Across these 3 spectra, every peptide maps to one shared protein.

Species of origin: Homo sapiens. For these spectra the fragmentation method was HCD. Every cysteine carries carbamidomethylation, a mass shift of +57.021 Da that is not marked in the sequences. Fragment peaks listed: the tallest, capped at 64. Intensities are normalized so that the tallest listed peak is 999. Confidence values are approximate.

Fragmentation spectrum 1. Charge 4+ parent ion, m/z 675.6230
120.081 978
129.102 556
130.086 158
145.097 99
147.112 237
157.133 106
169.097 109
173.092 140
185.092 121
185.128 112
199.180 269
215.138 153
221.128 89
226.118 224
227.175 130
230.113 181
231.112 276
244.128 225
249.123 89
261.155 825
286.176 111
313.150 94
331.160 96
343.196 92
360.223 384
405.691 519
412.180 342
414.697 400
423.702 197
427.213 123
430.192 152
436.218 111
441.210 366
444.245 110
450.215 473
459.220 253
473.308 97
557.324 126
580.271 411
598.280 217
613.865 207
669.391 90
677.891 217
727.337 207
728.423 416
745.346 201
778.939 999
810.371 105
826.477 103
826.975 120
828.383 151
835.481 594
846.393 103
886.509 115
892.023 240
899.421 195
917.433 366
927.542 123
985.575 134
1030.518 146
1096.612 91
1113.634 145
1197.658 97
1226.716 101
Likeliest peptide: EGKDPAFTALLTTQLQVQREIVNK (prob. 99%)
Fragment matches: 120.081: F immonium; 129.102: y1-H2O; 130.086: y1-NH3; 145.097: internal TA-CO; 147.112: y1; 157.133: internal AL-CO; 169.097: internal PA; 173.092: internal TA; 185.128: internal AL; 199.180: internal LL-CO; 215.138: internal LT; 221.128: internal FT-CO; 227.175: internal LL; 230.113: internal TQ; 231.112: internal FT-H2O; 244.128: y2-NH3; 249.123: internal FT; 261.155: y2; 286.176: internal TAL; 313.150: internal TTQ-H2O; 331.160: internal TTQ; 343.196: y3-NH3; 360.223: y3; 412.180: b4-H2O; 414.697: b8-H2O^2+; 423.702: b8^2+; 430.192: b4; 444.245: internal LTTQ; 450.215: b9-H2O^2+; 459.220: b9^2+; 473.308: y4; 557.324: y9^2+; 580.271: b6-H2O; 598.280: b6; 613.865: y10^2+; 677.891: y11^2+; 727.337: b7-H2O; 745.346: b7; 778.939: y13^2+; 826.477: y14-H2O^2+; 826.975: y14-NH3^2+; 828.383: b8-H2O; 835.481: y14^2+; 846.393: b8; 886.509: y7; 892.023: y15^2+; 899.421: b9-H2O; 917.433: b9; 927.542: y16^2+; 985.575: y8; 1030.518: b10; 1096.612: y9-NH3; 1113.634: y9; 1226.716: y10

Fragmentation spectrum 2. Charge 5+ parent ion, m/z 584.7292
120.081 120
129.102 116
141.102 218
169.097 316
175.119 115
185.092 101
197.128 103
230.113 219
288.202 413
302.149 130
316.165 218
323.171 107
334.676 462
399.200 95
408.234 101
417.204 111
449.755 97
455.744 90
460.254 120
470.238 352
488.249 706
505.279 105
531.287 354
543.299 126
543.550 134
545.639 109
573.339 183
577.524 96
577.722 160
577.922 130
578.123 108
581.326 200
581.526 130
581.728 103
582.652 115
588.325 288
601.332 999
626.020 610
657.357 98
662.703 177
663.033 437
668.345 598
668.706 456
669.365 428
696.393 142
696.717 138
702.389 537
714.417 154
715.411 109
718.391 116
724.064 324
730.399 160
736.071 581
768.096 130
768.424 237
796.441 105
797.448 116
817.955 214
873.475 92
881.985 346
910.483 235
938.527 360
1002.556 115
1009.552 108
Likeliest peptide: PAFTALLTTQLQVQREIVNKHNELR (prob. 99%)
Fragment matches: 120.081: F immonium; 141.102: a2; 169.097: b2; 175.119: y1; 230.113: internal TQ; 288.202: y2; 316.165: b3; 334.676: y5^2+; 399.200: b4-H2O; 455.744: y7^2+; 460.254: a5; 470.238: b5-H2O; 488.249: b5; 505.279: y8^2+; 531.287: y4; 545.639: y13^3+; 573.339: a6; 581.326: prec-NH3^5+; 581.526: prec-NH3^5+ isotope; 581.728: prec-NH3^5+ 2nd isotope; 588.325: y14^3+; 601.332: b6; 626.020: y15^3+; 668.345: y5; 668.706: y16^3+; 702.389: y17^3+; 714.417: b7; 736.071: y18^3+; 768.424: y12^2+; 796.441: y6; 797.448: b8-H2O; 817.955: y13^2+; 873.475: y14-NH3^2+; 881.985: y14^2+; 910.483: y7; 938.527: y15^2+; 1002.556: y16^2+; 1009.552: y8

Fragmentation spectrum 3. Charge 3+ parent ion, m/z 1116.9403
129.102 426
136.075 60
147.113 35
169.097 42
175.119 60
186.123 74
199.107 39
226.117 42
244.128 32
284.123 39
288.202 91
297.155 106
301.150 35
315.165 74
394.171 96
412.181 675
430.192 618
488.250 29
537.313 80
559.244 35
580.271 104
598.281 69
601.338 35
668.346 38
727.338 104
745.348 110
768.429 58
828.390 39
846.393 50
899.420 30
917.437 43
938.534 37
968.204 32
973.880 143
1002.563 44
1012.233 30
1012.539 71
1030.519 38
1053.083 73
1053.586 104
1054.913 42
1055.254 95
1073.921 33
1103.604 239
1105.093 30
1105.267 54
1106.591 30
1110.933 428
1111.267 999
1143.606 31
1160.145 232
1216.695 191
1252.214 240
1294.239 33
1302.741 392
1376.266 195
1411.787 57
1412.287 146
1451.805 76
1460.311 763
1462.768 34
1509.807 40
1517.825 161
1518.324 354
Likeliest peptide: EGKDPAFTALLTTQLQVQREIVNKHNELR (prob. 99%)
Fragment matches: 169.097: internal PA; 175.119: y1; 186.123: internal GK; 244.128: internal KD; 284.123: internal DPA; 288.202: y2; 297.155: b3-H2O; 301.150: internal GKD; 315.165: b3; 412.181: b4-H2O; 430.192: b4; 488.250: internal PAFTA; 580.271: b6-H2O; 598.281: b6; 601.338: internal PAFTAL; 668.346: y5; 727.338: b7-H2O; 745.348: b7; 768.429: y12^2+; 828.390: b8-H2O; 846.393: b8; 899.420: b9-H2O; 917.437: b9; 938.534: y15^2+; 1002.563: y16^2+; 1030.519: b10; 1053.083: y17^2+; 1053.586: y17^2+ isotope; 1054.913: y27^3+; 1055.254: y27^3+ isotope; 1073.921: y28^3+; 1103.604: y18^2+; 1105.093: b20-H2O^2+; 1110.933: prec-H2O^3+; 1111.267: prec-NH3^3+; 1143.606: b11; 1160.145: y19^2+; 1216.695: y20^2+; 1252.214: y21^2+; 1302.741: y22^2+; 1376.266: y23^2+; 1411.787: y24^2+; 1412.287: y24^2+ isotope; 1451.805: y25-NH3^2+; 1460.311: y25^2+; 1517.825: y26^2+; 1518.324: y26^2+ isotope

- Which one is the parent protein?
  Cysteine-rich secretory protein 2 (CRISP2, P16562).

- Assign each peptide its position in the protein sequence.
  EGKDPAFTALLTTQLQVQREIVNK (20-43), EGKDPAFTALLTTQLQVQREIVNKHNELR (20-48), PAFTALLTTQLQVQREIVNKHNELR (24-48).

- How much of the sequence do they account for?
  12% (29 of 243 residues).